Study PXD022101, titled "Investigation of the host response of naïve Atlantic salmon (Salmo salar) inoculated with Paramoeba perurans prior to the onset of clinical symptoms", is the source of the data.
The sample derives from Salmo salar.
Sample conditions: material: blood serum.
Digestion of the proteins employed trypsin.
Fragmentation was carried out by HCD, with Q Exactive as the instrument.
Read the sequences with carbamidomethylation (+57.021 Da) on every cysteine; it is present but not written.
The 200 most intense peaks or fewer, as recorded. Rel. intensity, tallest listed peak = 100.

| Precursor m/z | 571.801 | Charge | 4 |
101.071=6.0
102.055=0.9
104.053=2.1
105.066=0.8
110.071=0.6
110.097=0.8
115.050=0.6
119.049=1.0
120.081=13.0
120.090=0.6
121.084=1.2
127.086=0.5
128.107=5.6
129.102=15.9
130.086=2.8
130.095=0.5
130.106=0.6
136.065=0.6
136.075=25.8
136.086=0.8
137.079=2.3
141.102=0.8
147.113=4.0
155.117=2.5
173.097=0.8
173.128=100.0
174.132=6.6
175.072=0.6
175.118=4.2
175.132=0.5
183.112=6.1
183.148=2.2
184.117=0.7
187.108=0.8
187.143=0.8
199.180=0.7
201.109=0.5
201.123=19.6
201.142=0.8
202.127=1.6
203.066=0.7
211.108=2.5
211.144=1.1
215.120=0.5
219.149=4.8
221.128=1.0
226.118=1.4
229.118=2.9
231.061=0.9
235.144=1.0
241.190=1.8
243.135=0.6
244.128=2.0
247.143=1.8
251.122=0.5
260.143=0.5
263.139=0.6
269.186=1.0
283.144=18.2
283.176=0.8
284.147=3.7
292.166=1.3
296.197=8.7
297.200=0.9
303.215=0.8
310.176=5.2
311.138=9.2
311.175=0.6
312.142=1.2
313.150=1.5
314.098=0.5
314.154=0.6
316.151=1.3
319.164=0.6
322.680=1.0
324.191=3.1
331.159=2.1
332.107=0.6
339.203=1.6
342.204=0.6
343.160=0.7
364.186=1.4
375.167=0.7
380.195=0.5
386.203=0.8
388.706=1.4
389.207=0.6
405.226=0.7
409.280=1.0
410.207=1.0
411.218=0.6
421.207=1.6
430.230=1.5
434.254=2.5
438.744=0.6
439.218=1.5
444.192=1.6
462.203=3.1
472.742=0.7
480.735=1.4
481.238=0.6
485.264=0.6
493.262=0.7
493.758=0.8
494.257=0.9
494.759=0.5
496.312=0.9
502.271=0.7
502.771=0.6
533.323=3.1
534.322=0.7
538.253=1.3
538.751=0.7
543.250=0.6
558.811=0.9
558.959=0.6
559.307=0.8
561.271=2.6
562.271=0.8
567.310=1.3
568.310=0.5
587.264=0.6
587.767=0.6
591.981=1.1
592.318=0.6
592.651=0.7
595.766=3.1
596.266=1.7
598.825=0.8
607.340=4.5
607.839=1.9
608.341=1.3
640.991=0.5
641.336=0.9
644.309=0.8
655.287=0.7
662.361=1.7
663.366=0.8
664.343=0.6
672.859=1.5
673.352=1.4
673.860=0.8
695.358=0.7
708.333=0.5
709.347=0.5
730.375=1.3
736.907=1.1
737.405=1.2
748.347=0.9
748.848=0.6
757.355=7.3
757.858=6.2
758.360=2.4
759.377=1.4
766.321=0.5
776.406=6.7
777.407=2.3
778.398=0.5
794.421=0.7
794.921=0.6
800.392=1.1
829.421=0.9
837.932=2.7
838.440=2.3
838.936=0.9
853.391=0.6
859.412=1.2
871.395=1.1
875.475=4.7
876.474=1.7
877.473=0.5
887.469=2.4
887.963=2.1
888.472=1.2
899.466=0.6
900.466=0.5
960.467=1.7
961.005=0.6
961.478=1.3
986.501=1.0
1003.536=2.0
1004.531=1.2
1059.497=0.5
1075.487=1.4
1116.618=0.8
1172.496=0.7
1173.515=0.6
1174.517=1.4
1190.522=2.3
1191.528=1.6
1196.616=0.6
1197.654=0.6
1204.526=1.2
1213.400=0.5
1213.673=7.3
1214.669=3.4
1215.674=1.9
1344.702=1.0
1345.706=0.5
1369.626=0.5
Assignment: TVYFVSDKMPLQVNEVMKR - 0.99
Molecular formula: C102H166N26O29S2 | Calculated monoisotopic mass: 2283.1755 Da | Matched intensity: 70% | Bond coverage: 17 of 18 | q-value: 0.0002 | Measured neutral mass: 2283.175 Da
Assigned peaks: 101.07: Q immonium, 102.06: E immonium, 104.05: M immonium, 120.08: F immonium, 121.08: F immonium 13C, 136.08: Y immonium, 137.08: Y immonium 13C, 173.13: a(2)+, 174.13: a(2)+ 13C, 175.07: int. SD-CO, 175.12: y(1)+, 183.11: b(2)-H2O+, 183.15: int. PL-CO, 184.12: b(2)-H2O+ 13C, 187.11: int. VS, 201.12: b(2)+, 202.13: b(2)+ 13C, 203.07: int. SD, 211.11: int. EV-H2O, 211.14: int. PL, 219.15: int. FV-CO, 229.12: int. EV, 235.14: int. VY-CO, 244.13: int. DK, 247.14: int. FV, 260.14: int. KM, 263.14: int. VY, 283.14: int. YF-CO, 284.15: int. YF-CO 13C, 303.22: y(2)+, 311.14: int. YF, 312.14: int. YF 13C, 313.15: int. SDK-H2O, 314.15: int. SDK-H2O 13C, 322.68: y(5)-H2O++, 331.16: int. SDK, 339.20: int. PLQ, 343.16: int. VNE, 364.19: b(3)+, 375.17: int. DKM, 380.20: y(6)-NH3++, 388.71: y(6)++, 389.21: y(6)++ 13C, 405.23: y(10)+++, 410.21: int. VYF, 430.23: int. VSDK, 434.25: y(3)+, 462.20: int. SDKM, 493.26: y(8)-H2O++, 493.76: y(8)-NH3++, 494.26: y(8)-NH3++ 13C, 494.76: y(8)-NH3++ 13C2, 502.27: y(8)++, 502.77: y(8)++ 13C, 533.32: y(4)+, 534.32: y(4)+ 13C, 558.81: y(9)++, 558.96: y(14)+++, 591.98: y(15)+++, 592.32: y(15)+++ 13C, 592.65: y(15)+++ 13C2, 598.83: y(10)-NH3++, 607.34: y(10)++, 607.84: y(10)++ 13C, 608.34: y(10)++ 13C2, 641.34: b(11)++, 662.36: y(5)+, 663.37: y(5)+ 13C, 664.34: y(11)-NH3++, 672.86: y(11)++, 695.36: y(17)+++, 736.91: y(12)++, 737.41: y(12)++ 13C, 759.38: y(6)-NH3+, 776.41: y(6)+, 777.41: y(6)+ 13C, 794.42: y(13)++, 794.92: y(13)++ 13C, 829.42: y(14)-NH3++, 837.93: y(14)++, 838.44: y(14)++ 13C, 838.94: y(14)++ 13C2, 875.48: y(7)+, 876.47: y(7)+ 13C, 877.47: y(7)+ 13C2, 887.47: y(15)++, 961.01: y(16)++, 986.50: y(8)-NH3+, 1003.54: y(8)+, 1004.53: y(8)+ 13C, 1116.62: y(9)+, 1213.67: y(10)+, 1214.67: y(10)+ 13C, 1215.67: y(10)+ 13C2, 1344.70: y(11)+, 1345.71: y(11)+ 13C
Probably co-isolated: SIDLLDDTEFKEYK [z=3] - 147.11: y(1)+, 310.18: y(2)+, 316.15: b(3)+, 439.22: y(3)+, 567.31: y(4)+, 1059.50: y(8)+, 1174.52: y(9)+